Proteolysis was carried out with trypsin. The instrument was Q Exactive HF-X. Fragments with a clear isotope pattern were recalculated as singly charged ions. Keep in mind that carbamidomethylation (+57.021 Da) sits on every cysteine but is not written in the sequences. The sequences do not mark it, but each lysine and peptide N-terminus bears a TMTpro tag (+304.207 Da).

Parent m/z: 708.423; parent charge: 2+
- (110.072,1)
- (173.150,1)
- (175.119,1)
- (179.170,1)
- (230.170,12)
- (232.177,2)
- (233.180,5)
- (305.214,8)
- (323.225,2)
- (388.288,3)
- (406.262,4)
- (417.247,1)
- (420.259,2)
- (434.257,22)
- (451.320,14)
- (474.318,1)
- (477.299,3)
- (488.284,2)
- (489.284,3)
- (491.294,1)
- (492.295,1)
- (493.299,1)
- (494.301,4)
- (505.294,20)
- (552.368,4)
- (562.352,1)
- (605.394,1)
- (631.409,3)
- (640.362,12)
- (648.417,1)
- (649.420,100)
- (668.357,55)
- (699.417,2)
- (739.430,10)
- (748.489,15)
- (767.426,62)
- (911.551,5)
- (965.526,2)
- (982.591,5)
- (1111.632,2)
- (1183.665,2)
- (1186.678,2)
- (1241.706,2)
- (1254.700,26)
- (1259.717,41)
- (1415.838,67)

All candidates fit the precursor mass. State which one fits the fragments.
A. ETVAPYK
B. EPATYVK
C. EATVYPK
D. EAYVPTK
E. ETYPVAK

Candidate D, EAYVPTK.

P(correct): 0.99
Annotation: 451.320: y1, 552.368: y2, 649.420: y3, 748.489: y4, 911.551: y5, 982.591: y6, 434.257: b1, 505.294: b2, 668.357: b3, 767.426: b4, 965.526: b6, 631.409: y3-18, 406.262: a1, 477.299: a2, 640.362: a3, 739.430: a4, 699.417: prec-18^2, 1415.838: prec, 305.214: whole tag